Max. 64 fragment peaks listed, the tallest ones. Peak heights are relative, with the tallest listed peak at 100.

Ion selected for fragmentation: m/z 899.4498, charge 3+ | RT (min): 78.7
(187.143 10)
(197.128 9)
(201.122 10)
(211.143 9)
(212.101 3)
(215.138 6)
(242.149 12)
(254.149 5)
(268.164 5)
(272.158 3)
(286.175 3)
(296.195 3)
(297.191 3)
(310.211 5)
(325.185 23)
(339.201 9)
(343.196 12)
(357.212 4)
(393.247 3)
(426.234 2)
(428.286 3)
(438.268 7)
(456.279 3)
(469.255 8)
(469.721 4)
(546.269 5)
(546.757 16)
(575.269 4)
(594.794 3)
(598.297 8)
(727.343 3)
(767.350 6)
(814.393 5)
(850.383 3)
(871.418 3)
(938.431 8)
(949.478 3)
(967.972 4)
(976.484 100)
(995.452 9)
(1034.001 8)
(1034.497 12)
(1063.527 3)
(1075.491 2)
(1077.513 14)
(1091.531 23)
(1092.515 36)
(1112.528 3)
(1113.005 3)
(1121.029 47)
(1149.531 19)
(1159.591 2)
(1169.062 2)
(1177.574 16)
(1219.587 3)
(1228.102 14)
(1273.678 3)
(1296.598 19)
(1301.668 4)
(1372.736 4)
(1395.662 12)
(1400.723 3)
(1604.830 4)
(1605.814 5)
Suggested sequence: AAVTLSSDPINPIVFGPGPNEEFFR, carrying a sodium ion in place of a proton (+21.982 Da) at an undetermined site (90%)
Source protein: Uncharacterized protein (PHATRDRAFT_44488, B7FUA4)
Protein positions: 322-346
Precursor neutral mass: 2695.328 Da
Marked peaks: 469.255 = y3+ +FFR; 598.297 = y4+ +E; 727.343 = y5+ +E; 938.431 = y7+ +PN; 469.721 = y7++; 995.452 = y8+ +G; 1092.515 = y9+ +P; 546.757 = y9++; 1149.531 = y10+ +G; 575.269 = y10++; 1296.598 = y11+ +F; 1395.662 = y12+ +V; 1605.814 = y14+ +PI; 1034.001 = y18++; 1077.513 = y19++ +S; 1121.029 = y20++ +S; 1177.574 = y21++ +L; 1228.102 = y22++ +T; 242.149 = b3+ +AAV; 343.196 = b4+ +T; 456.279 = b5+ +L; 767.350 = b8+ +SSD(+21.98); 1091.531 = b11+ +PIN; 1301.668 = b13+ +PI; 1400.723 = b14+ +V; 1604.830 = b16+ +FG; 1075.491 = y9-NH3+; 1112.528 = y20-NH3++; 1169.062 = y21-NH3++; 1219.587 = y22-NH3++; 325.185 = b4-H2O+; 438.268 = b5-H2O+; 428.286 = a5+; 1273.678 = a13+; 1372.736 = a14+; 187.143 = int TL-CO; 197.128 = int TL-H2O; 201.122 = int VT; 211.143 = int PI; 212.101 = int NP; 215.138 = int TL; 254.149 = int AVT-H2O; 272.158 = int AVT; 310.211 = int PIV; 1034.497 = y18++ M+1

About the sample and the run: Taxon: Phaeodactylum tricornutum. The sample: material: cells. Cleavage enzyme: trypsin. MS instrument: Q Exactive Plus.